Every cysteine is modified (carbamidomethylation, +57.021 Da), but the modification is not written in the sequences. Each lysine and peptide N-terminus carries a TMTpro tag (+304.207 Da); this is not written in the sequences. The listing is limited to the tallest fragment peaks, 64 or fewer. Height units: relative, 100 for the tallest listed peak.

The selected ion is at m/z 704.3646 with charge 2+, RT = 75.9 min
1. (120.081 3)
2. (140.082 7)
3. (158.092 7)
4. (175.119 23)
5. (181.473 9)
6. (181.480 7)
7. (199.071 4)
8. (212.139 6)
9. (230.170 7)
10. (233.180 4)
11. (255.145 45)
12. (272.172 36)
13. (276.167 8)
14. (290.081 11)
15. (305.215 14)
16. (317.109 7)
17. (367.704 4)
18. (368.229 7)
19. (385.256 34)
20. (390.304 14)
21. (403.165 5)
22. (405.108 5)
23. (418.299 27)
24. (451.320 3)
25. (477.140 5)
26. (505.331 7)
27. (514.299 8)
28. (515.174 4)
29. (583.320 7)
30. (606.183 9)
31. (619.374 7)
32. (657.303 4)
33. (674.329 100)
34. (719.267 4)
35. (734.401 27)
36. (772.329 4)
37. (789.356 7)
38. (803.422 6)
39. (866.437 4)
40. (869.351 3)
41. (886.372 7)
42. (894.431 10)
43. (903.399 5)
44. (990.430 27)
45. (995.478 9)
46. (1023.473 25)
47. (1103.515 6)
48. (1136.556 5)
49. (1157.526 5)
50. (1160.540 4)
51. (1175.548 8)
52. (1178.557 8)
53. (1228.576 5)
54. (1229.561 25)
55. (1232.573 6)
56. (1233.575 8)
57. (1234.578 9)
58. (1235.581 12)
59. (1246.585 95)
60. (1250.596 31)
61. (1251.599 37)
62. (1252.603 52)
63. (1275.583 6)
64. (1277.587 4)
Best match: ISNDCELPR (prob. 0.99)
Modifications: only the fixed ones | Formula: C52[13C]7H99N15[15N]2O20S | Monoisotopic mass: 1406.7149 Da | Share of listed intensity explained: 54% | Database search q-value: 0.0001 | Residues the ladder does not order: none
Fragment annotation: 158.09: y1-NH3, 175.12: y1, 255.15: y2-NH3, 272.17: y2, 290.08: CE internal, 305.22: whole tag, 317.11: SND internal, 368.23: y3-NH3, 385.26: y3, 390.30: a1, 403.17: CEL internal, 405.11: DCE internal, 418.30: b1, 477.14: SNDC internal, 505.33: b2, 514.30: y4, 619.37: b3, 657.30: y5-NH3, 674.33: y5, 734.40: b4, 772.33: y6-NH3, 789.36: y6, 866.44: a5, 886.37: y7-NH3, 894.43: b5, 903.40: y7, 990.43: y8, 995.48: a6, 1023.47: b6, 1136.56: b7

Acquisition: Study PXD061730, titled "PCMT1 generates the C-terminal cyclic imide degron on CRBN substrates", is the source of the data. Species listed for the study: Homo sapiens and Mus musculus. Recorded for this sample: run type: fraction series; material: hippocampus; tmt channels: wild type and Crbn knockout mice (4 each); fraction: 14. Proteolytic enzyme: trypsin. Setup: Orbitrap Eclipse, HCD.